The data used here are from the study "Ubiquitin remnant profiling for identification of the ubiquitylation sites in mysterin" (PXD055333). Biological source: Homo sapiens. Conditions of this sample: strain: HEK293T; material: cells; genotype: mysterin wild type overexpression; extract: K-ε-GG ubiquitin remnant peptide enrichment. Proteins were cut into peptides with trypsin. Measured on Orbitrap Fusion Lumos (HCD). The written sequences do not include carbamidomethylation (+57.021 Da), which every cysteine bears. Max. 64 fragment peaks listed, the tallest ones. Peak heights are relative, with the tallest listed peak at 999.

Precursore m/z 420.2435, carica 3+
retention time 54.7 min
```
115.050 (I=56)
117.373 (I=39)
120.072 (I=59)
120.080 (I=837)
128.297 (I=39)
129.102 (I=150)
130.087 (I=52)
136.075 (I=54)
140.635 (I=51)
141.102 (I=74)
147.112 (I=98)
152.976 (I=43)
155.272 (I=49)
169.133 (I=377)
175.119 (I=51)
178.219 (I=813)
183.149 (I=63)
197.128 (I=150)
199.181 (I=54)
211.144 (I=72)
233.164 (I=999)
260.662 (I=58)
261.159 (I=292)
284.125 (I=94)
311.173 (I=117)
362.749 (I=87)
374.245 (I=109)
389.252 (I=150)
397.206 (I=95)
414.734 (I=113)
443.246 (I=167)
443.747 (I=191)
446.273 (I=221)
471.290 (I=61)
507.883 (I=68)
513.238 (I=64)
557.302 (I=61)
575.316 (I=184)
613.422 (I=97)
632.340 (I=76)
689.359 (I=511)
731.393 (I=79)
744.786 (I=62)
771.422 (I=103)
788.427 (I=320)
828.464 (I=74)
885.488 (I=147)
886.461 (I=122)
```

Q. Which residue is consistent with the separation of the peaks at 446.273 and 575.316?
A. A difference of 129.043 is observed; it matches glutamate (E), residue mass 129.043.

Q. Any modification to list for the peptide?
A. Yes, the peptide is modified: a diglycine remnant of ubiquitin on K9.

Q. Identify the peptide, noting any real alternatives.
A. FILPVNEGK[GG]K
Reliability: 99%

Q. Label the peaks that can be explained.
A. y1 147.112; y2 389.252; y3 446.273; y4 575.316; y5 689.359; y6 788.427; y7 885.488; y7++ 443.246; b2 261.159; b3 374.245; y1-H2O 129.102; y1-NH3 130.087; y4-H2O 557.302; a2 233.164; int(PV-CO) 169.133; int(LP-CO) 183.149; int(PV) 197.128; int(LP) 211.144; int(PVN) 311.173; imm(F) 120.080

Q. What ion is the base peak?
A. m/z 233.164 is labelled a2, which refers to the first 2 residues (FI), charge 1+, minus CO.

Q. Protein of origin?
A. Ribosome maturation protein SBDS (SBDS, Q9Y3A5), residues 176 to 185.